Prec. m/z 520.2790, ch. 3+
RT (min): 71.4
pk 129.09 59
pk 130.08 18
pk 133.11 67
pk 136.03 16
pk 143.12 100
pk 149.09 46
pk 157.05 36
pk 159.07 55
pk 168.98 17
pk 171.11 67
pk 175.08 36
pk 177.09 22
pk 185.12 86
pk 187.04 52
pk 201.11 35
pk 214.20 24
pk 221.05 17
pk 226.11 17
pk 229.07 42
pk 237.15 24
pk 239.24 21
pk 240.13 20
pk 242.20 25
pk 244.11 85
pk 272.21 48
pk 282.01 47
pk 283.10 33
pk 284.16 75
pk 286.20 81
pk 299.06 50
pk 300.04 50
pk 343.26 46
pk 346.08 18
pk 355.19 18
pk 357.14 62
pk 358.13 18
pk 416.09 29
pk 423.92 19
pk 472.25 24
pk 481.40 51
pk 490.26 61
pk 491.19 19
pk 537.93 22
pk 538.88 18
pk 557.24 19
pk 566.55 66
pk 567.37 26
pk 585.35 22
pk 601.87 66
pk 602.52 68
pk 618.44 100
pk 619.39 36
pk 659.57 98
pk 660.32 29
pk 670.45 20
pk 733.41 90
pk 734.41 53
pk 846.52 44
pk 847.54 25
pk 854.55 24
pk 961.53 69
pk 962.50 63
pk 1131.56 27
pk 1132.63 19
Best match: AGLDAGLDIDKFAPR
Probability: 0.99
Mods: none | Mass error: +0.0 ppm | Taxon: Mycolicibacterium smegmatis | Observed mass: 1557.815 Da
Matched peaks: 618.44 [y5]; 659.57 [y12++]; 733.41 [y6]; 961.53 [y8]; 601.87 [y11++]; 566.55 [y10++]; 357.14 [b4 or b8++]; 490.26 [y4]; 129.09 [b2]; 734.41 [y6 13C]; 481.40 [y8++]; 272.21 [y2]; 343.26 [y3]; 846.52 [y7]; 619.39 [y5 13C]; 175.08 [y1]; 1131.56 [y10]; 242.20 [b3]; 847.54 [y7 13C]; 214.20 [a3]; 472.25 [y4-H2O or y8-H2O++]; 537.93 [y9++]; 1132.63 [y10 13C]; 491.19 [y4 13C]; 423.92 [y7++]

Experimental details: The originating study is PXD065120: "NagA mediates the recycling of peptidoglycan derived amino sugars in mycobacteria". Sample species: Mycolicibacterium smegmatis. The peptides come from proteins digested with trypsin. Instrument of acquisition: Orbitrap Fusion. Fragment m/z values are accurate only to about 0.5.